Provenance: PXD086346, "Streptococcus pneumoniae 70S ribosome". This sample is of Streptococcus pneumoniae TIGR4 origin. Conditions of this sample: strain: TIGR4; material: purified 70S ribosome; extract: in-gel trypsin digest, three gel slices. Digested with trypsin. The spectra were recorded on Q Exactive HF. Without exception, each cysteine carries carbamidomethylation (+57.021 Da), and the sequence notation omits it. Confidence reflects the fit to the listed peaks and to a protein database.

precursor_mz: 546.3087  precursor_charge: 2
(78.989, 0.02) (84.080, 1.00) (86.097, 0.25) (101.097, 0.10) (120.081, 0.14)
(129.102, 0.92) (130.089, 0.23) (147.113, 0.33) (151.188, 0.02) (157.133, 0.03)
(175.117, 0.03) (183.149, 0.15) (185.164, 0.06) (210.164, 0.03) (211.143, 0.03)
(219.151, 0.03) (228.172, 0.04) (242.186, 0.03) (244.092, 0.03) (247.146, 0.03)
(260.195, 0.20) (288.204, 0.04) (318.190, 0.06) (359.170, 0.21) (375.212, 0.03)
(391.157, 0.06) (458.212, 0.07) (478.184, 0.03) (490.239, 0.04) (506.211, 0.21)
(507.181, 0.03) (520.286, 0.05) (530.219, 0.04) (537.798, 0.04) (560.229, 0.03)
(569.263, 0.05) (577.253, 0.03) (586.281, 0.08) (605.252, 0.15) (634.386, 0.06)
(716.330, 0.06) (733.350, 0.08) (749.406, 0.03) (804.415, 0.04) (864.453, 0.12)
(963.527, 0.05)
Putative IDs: {"KVDDQFVLK": "99%"}
Modified residues: none | Theoretical neutral mass: 1090.6023 Da | Precursor error: +0.5 ppm | Intensity explained: 66% | Protein: Pyridine nucleotide-disulphide oxidoreductase (SP_0741, A0A0H2UPF6) | Species: Streptococcus pneumoniae | Order taken from the database: none
Ion assignments:
147.113  y1
260.195  y2
634.386  y5
749.406  y6
375.212  y6 2+
864.453  y7
963.527  y8
228.172  b2
586.281  b5
733.350  b6
129.102  y1-H2O
242.186  y2-H2O
210.164  b2-H2O
211.143  b2-NH3
569.263  b5-NH3
716.330  b6-NH3
537.798  prec-NH3 2+
84.080  immonium K-NH3
86.097  immonium L/I
120.081  immonium F